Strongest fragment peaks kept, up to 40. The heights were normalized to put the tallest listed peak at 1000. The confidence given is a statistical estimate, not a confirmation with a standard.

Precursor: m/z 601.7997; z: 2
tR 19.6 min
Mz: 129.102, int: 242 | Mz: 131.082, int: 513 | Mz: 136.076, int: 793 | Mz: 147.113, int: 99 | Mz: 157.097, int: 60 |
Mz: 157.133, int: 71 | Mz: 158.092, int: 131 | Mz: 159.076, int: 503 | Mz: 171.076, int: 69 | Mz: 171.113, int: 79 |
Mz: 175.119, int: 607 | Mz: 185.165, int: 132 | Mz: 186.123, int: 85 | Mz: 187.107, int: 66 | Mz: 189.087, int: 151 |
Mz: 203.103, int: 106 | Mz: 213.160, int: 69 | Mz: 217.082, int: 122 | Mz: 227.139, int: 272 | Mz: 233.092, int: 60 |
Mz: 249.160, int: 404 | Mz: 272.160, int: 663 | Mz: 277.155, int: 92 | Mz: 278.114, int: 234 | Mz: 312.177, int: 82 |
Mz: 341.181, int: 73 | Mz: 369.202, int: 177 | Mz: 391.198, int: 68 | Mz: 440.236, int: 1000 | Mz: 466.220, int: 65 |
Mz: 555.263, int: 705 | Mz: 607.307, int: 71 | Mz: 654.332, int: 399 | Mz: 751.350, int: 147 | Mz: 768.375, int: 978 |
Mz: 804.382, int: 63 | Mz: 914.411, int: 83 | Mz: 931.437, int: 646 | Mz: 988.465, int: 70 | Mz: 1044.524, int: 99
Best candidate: SALYNVDAGHR (99%)
PTMs: none | Mass error: +0.7 ppm | Bond coverage: 9 of 10 | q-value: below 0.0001 | Observed mass: 1201.585 Da | Order taken from the database: S1-A2
Identified fragments: 131.082 [a2], 136.076 [Imm-Y], 158.092 [y1-NH3], 159.076 [b2], 175.119 [y1], 249.160 [int. LY-CO], 272.160 [b3], 277.155 [int. LY], 278.114 [int. YN], 312.177 [y2], 369.202 [y3], 391.198 [int. LYN], 440.236 [y4], 466.220 [y8^2+], 555.263 [y5], 654.332 [y6], 751.350 [y7-NH3], 768.375 [y7], 914.411 [y8-NH3], 931.437 [y8], 1044.524 [y9]

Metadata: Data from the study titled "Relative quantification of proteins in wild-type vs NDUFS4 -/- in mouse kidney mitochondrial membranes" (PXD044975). Material from Mus musculus was analysed. The sample: material: kidney mitochondrial membranes; genotype: wild type; health: healthy; time: age 4-5 weeks. Proteins were proteolysed with trypsin. Instrument and fragmentation method: Q Exactive HF, HCD.